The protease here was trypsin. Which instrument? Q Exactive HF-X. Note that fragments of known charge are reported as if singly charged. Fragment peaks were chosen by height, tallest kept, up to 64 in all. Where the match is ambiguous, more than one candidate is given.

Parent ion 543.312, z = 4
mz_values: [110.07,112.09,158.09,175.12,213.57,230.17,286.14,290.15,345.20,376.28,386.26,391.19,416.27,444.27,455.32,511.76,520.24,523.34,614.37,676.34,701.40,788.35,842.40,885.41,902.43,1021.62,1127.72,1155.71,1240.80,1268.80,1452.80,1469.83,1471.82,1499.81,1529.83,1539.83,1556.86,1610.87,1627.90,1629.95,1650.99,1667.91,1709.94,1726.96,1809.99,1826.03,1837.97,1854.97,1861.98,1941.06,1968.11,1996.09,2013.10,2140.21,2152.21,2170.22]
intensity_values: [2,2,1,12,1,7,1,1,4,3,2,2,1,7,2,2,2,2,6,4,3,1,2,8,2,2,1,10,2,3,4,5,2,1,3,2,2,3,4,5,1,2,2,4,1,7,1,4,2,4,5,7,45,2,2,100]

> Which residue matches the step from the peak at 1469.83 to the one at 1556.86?
Measured gap 87.03 versus residue mass 87.03: a match to serine (S).

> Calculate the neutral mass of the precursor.
Evaluating 4 × (m/z − 1.00728) gives 2169.219 Da.

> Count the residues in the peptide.
It contains 15 residues.

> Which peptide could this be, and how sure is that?
(tmt)-DVVASPK(tmt)LPERESER
Confidence in the match: 99%
Also possible: none

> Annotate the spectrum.
112.09,imm. R-NH3
158.09,y1-NH3
175.12,y1
230.17,intact tag
345.20,b1
391.19,y3
416.27,a2
444.27,b2
520.24,y4
614.37,b4
676.34,y5
701.40,b5
788.35,y6-NH3
885.41,y7-NH3
902.43,y7
1127.72,a7
1155.71,b7
1240.80,a8
1268.80,b8
1452.80,y10-NH3
1469.83,y10
1539.83,y11-NH3
1556.86,y11
1610.87,y12-NH3
1627.90,y12
1650.99,b11
1709.94,y13-NH3
1726.96,y13
1826.03,y14
1968.11,a14
1996.09,b14
2170.22,precursor

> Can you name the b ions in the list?
b1, b2, b4, b5, b7, b8, b11 and b14.

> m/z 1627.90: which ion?
The identity of the m/z 1627.90 peak is y12: the last 12 residues (ASPKLPERESER), charge 1+.